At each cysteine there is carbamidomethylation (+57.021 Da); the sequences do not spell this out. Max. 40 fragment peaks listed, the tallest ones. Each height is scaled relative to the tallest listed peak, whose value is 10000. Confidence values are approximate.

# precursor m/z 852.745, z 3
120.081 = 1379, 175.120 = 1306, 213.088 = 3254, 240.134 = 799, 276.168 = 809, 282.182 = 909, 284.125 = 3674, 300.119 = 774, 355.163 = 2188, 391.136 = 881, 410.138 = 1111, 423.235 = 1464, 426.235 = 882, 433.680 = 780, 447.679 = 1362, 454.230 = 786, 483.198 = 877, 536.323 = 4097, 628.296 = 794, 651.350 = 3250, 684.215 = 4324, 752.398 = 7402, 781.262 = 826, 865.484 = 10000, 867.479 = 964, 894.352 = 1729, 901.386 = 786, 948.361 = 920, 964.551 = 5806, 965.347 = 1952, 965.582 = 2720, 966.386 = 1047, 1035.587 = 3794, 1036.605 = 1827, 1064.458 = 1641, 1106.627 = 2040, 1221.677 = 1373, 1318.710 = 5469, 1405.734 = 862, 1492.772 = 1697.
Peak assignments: 175.12: y1 +R | 276.17: y2 +T | 423.24: y3 +F | 536.32: y4 +I | 651.35: y5 +D | 752.40: y6 +T | 865.48: y7 +L | 964.55: y8 +V | 1035.59: y9 +A | 1106.63: y10 +A | 1318.71: y12 +PD | 1405.73: y13 +S | 1492.77: y14 +S | 410.14: b3 +M(+15.99)DF | 684.22: b5 +NC | 781.26: b6 +P | 894.35: b7 +L | 1064.46: b9 +AV | 901.39: b8-64 | 948.36: b8-17 | 213.09: int PD | 282.18: int PLA | 284.13: int PDA | 300.12: int SPD | 355.16: int PDAA | 454.23: int PDAAV | 120.08: imm(F)
What it could be:
  M(+15.99)DFNCPLAVSSPDAAVLTDIFTR (99%)
Modified residues: oxidation on M1; Molecular formula: C111H174N28O37S2; Calculated mass: 2555.2036 Da; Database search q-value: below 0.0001

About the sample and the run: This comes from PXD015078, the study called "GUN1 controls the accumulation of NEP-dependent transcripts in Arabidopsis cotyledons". Material from Arabidopsis thaliana was analysed. Experimental condition: strain: Col-0; genotype: wild type; material: seedlings (cotyledons); treatment: lincomycin; time: 6 days after sowing; extract: soluble protein fraction. Protease: trypsin. Data were collected on Q Exactive.